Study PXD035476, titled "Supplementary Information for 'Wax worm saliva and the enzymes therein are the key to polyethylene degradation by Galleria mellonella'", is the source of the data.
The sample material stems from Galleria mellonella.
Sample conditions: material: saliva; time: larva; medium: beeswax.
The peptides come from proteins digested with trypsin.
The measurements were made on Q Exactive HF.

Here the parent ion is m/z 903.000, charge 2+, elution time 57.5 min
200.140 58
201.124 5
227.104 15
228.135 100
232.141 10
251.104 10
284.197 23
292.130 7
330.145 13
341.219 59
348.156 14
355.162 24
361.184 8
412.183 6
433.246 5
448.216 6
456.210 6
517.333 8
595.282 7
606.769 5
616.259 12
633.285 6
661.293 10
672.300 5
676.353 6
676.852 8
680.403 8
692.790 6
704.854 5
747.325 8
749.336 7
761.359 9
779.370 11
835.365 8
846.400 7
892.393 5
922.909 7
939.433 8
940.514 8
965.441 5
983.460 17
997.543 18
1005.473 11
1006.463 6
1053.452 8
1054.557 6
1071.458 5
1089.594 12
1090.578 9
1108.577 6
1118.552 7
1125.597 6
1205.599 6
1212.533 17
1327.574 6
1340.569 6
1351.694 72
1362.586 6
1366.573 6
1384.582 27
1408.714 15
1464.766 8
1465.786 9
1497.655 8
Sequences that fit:
1) (+57.02)-GLIIPEQGPYYGILSK (confidence 70%)
Observed mass: 1803.985 Da
Labelled peaks: 200.140 is a2 | 201.124 is int. LS | 227.104 is int. PE | 228.135 is b2 | 284.197 is int. GIL | 341.219 is b3 | 355.162 is int. PEQ | 412.183 is int. PEQG | 517.333 is y5 | 672.300 is int. PEQGPY | 676.353 is y12²⁺ | 676.852 is y12²⁺ 13C | 680.403 is b6 | 940.514 is y8 | 997.543 is y9 | 1108.577 is b10-NH3 | 1125.597 is b10 | 1351.694 is y12 | 1464.766 is y13